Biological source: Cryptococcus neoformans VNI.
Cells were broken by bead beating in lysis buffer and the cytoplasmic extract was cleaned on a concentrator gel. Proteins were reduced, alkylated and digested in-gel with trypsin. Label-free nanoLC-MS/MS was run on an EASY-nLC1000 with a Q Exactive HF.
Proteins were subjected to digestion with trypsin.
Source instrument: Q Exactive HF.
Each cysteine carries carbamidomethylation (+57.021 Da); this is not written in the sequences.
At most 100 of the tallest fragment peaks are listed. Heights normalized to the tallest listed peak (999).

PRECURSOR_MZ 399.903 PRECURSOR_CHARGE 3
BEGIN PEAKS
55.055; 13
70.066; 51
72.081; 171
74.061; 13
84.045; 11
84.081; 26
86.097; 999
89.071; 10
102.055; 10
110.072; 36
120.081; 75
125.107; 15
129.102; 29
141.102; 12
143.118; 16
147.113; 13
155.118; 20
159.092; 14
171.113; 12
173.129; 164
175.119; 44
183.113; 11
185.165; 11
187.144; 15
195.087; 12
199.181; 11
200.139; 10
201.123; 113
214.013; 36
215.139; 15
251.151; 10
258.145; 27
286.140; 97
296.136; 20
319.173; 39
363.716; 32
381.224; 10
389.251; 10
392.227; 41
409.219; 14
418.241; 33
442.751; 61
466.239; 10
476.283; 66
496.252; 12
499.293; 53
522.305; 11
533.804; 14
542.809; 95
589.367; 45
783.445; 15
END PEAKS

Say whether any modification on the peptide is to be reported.
None.

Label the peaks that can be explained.
175.119: y1 +R; 389.251: y3 +TI; 476.283: y4 +S; 589.367: y5 +I; 363.716: y6++ +H; 783.445: y7 +G; 392.227: y7++; 442.751: y8++ +T; 499.293: y9++ +L; 542.809: y10++ +S; 201.123: b2 +LS; 533.804: y10-H2O++; 183.113: b2-H2O; 173.129: a2; 187.144: int LT-CO; 195.087: int GH; 215.139: int LT; 251.151: int HI; 296.136: int TGH; 409.219: int LTGH; 74.061: immonium T; 86.097: immonium L/I; 110.072: immonium H

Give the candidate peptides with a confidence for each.
LSLTGHISTIR, almost certain

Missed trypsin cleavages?
No missed cleavages.